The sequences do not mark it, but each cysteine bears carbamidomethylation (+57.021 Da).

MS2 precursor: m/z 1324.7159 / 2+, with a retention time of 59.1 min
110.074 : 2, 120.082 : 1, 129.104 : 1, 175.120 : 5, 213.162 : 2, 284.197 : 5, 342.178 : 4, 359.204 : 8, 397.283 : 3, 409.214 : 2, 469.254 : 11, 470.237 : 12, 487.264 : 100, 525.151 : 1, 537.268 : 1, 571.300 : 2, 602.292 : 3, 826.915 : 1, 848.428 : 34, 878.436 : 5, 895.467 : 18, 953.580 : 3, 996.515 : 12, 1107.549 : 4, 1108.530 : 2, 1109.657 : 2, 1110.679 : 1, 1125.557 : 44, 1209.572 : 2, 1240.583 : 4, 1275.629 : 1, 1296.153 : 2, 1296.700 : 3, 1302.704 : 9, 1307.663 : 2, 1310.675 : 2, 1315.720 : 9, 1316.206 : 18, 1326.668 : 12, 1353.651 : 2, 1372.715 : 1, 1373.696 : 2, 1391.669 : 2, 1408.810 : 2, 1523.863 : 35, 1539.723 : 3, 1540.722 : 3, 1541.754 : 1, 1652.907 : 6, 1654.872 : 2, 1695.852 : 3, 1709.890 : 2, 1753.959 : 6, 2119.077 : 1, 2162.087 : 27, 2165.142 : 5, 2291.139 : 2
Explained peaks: y1 +R (175.12) | y3 +PS (359.20) | y4 +Q (487.26) | y5 +D (602.29) | y8 +PPV (895.47) | y9 +T (996.52) | y10 +E (1125.56) | y11 +D (1240.58) | y14 +RWI (1695.85) | y14++ (848.43) | b2 +LV (213.16) | b3 +A (284.20) | b4 +L (397.28) | b9 (953.58) | b13 (1523.86) | b14 +E (1652.91) | b15 +T (1753.96) | y3-NH3 (342.18) | y4-H2O (469.25) | y4-NH3 (470.24) | y8-NH3 (878.44) | y10-H2O (1107.55) | y10-NH3 (1108.53) | prec-NH3++ (1316.21) | PPVDQ internal (537.27) | LDRW internal (571.30)
Interpretation: LVALLNTLDRWIDETPPVDQPSR (near certain)
Formula: C118H190N32O37; Mass error: +7.7 ppm; Matched intensity: 76%; Bonds covered: 12 of 22; Protein: Serine/threonine-protein phosphatase 2A activator (PTPA, Q15257); Location: 112-134; Order taken from the database: L1-V2, L5-D9, R10-I12, P16-V18, P21-S22

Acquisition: The sample originates from Homo sapiens. Proteolysis was carried out with trypsin. Ion dissociation was performed by HCD.